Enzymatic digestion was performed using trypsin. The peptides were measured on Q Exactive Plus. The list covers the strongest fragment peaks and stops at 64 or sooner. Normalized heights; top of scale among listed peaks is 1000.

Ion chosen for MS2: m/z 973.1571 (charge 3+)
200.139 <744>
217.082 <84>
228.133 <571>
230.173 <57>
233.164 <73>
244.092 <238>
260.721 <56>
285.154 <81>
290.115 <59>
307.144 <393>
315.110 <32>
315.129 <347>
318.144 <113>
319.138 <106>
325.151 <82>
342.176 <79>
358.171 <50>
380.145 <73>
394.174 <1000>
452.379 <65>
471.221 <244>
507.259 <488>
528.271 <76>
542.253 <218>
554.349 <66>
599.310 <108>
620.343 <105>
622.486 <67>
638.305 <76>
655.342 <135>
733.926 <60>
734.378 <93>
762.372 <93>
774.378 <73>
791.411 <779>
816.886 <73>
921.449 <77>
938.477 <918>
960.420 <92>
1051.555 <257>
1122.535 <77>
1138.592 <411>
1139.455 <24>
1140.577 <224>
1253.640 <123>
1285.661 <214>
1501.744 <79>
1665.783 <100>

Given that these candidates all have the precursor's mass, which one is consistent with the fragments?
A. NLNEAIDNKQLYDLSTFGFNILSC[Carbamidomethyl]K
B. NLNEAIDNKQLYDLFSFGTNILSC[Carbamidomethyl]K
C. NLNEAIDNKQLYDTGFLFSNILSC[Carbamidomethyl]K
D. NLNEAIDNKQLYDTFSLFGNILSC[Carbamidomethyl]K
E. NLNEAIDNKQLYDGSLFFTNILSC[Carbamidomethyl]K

D fits best.

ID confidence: high
Fragment assignments:
  200.139 a2
  217.082 DT internal
  228.133 b2
  244.092 NE internal
  285.154 GNI internal
  290.115 y2-NH3
  307.144 y2
  315.129 NEA internal
  319.138 FGN internal
  325.151 b3-NH3
  342.176 b3
  358.171 DNK internal
  380.145 YDT internal
  394.174 y3
  471.221 b4
  507.259 y4
  542.253 b5
  620.343 y5
  638.305 b6-NH3
  655.342 b6
  734.378 y6
  774.378 y7-NH3
  791.411 y7
  816.886 b14++
  921.449 y8-NH3
  938.477 y8
  1051.555 y9
  1122.535 b10-H2O
  1138.592 y10
  1140.577 b10
  1253.640 b11
  1285.661 y11
  1501.744 y13